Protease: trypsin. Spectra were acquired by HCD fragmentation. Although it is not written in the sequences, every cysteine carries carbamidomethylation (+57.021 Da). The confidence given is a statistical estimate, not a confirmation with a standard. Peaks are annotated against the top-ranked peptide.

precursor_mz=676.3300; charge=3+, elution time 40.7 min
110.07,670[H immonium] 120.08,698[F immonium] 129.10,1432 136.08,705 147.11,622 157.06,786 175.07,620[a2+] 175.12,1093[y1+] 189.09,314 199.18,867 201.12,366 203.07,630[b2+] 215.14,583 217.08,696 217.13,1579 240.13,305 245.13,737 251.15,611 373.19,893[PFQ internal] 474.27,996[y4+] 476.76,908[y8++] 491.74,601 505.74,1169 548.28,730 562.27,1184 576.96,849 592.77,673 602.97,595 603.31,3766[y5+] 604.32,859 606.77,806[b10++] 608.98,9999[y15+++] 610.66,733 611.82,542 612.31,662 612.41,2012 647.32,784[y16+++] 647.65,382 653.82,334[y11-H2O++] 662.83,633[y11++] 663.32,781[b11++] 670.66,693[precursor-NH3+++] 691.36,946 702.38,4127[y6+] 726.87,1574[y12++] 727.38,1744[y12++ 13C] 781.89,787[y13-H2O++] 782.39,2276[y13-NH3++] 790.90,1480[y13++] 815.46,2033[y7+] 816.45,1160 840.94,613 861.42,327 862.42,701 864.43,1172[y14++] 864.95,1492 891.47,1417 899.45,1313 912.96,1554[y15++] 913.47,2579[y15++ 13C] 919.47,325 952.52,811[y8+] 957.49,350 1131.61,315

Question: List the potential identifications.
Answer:
1. SDPFQKEQDHLVEEVAR, probability 99%